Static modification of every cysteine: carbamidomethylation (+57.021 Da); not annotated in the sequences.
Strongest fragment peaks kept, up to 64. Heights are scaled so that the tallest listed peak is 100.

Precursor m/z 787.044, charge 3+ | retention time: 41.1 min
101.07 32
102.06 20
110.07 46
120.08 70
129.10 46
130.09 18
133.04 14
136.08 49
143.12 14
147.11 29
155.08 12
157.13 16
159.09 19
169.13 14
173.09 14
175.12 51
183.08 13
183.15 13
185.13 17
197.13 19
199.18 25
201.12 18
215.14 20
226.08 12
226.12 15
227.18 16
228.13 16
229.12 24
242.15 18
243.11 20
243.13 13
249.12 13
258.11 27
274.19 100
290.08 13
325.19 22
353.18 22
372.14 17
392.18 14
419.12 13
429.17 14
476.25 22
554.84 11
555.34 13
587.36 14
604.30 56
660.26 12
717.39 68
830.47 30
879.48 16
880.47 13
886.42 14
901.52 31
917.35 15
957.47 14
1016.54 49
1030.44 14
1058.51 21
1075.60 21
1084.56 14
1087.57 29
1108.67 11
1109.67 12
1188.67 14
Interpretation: EAGLCEEQLNQADALLQSDVR (prob. 0.99)
PTMs: only the fixed ones; Elemental formula: C96H159N29O38S; Explained intensity: 44%; Backbone bonds with an ion: 12 of 20; Source protein: Plectin (PLEC, Q15149); Organism: Homo sapiens; Neutral mass: 2358.110 Da; Order taken from the database: E1-G3, L4-E6, E7-L9, N10-Q11, S18-D19
Peak identities: 175.12 y1+, 274.19 y2+, 476.25 y4+, 604.30 y5+, 717.39 y6+, 830.47 y7+, 901.52 y8+, 1016.54 y9+, 1087.57 y10+, 258.11 b3+, 660.26 b6+, 1030.44 b9+, 183.08 b2-H2O+, 353.18 b4-H2O+, 102.06 a1+, 173.09 a2+, 242.15 AGL internal, 419.12 CEE internal, 429.17 NQAD internal, 101.07 immonium Q, 133.04 immonium C(cam)

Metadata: The sample was obtained from Homo sapiens. The sample: run type: fraction series; strain: MHCC97H; material: cells; health: hepatocellular carcinoma; method: Q Exactive, data-dependent LC-MS/MS. Spectra were acquired by HCD fragmentation.